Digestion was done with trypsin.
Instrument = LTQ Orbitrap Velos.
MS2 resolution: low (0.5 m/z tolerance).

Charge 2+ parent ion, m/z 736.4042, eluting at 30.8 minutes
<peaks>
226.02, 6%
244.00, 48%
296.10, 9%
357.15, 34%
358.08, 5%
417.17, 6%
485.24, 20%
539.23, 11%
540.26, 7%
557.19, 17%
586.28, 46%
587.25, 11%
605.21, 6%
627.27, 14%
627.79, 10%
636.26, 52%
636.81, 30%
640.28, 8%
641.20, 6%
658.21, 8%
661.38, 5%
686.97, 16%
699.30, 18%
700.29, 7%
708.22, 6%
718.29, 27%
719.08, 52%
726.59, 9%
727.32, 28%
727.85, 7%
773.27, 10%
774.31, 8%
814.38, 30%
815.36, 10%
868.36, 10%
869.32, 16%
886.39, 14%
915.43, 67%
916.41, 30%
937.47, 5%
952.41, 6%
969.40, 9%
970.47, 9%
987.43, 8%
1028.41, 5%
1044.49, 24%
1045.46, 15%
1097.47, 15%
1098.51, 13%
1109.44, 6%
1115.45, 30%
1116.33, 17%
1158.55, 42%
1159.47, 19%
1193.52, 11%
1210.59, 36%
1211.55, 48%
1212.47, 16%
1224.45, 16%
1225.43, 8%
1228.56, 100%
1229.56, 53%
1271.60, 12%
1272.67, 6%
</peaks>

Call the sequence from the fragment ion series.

Precursor m/z 736.4042, charge 2+, neutral mass 1470.794 Da.

y series, C-terminal end first, starting from the mass of water plus a proton (19.018):
y2 244.00: +224.98 = a gap that fits K/Q + P (order open)
y3 357.15: +113.15 = L/I
y4 485.24: +128.09 = K/Q
y5 586.28: +101.04 = T
y6 699.30: +113.02 = L/I
y7 814.38: +115.08 = D
y8 915.43: +101.05 = T
y9 1044.49: +129.06 = E
y10 1158.55: +114.06 = N
y11 1271.60: +113.05 = L/I
Last y ion to whole peptide (MH+): 200.20 = a gap that fits A + E, or C + P, or L/I + S, or T + V (order open)

The b-ion series, read from the N-terminus, with a start of 1.007 (one proton):
b(n) 557.19: +556.18 = a gap, not read here
b(n) 658.21: +101.02 = T
b(n) 773.27: +115.06 = D
b(n) 886.39: +113.12 = L/I
b(n) 987.43: +101.04 = T
b(n) 1115.45: +128.02 = K/Q
b(n) 1228.56: +113.11 = L/I
MH+ minus water minus the last b ion: 225.23 = a gap that fits K/Q + P (order open)

That gives <gap 200.20>LNETDLT(K/Q)L<gap 224.98>; these steps do not settle the rest. L = Leu or Ile.

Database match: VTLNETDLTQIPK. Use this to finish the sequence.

200.20: VT, 200.116 by calculation
224.98: PK, 225.148 by calculation
The peptide's calculated mass is 1470.793 Da.

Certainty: high
Ions assigned:
y2-H2O 226.02
y2 244.00
b3-H2O 296.10
y3 357.15
y3 M+1 358.08
y4 485.24
b5-H2O 539.23
b5 557.19
y5 586.28
y5 M+1 587.25
y11-H2O++ 627.27
y11++ 636.26
b6-H2O 640.28
b6 658.21
y12++ 686.97
y6 699.30
y6 M+1 700.29
prec-H2O++ 727.32
b7 773.27
y7 814.38
y7 M+1 815.36
b8-H2O 868.36
b8-NH3 869.32
b8 886.39
y8 915.43
y8 M+1 916.41
b9-H2O 969.40
b9-NH3 970.47
b9 987.43
y9 1044.49
y9 M+1 1045.46
b10-H2O 1097.47
b10-H2O M+1 1098.51
b10 1115.45
b10 M+1 1116.33
y10 1158.55
y10 M+1 1159.47
b11-H2O 1210.59
b11-NH3 1211.55
b11-NH3 M+1 1212.47
b11 1228.56
b11 M+1 1229.56
y11 1271.60
y11 M+1 1272.67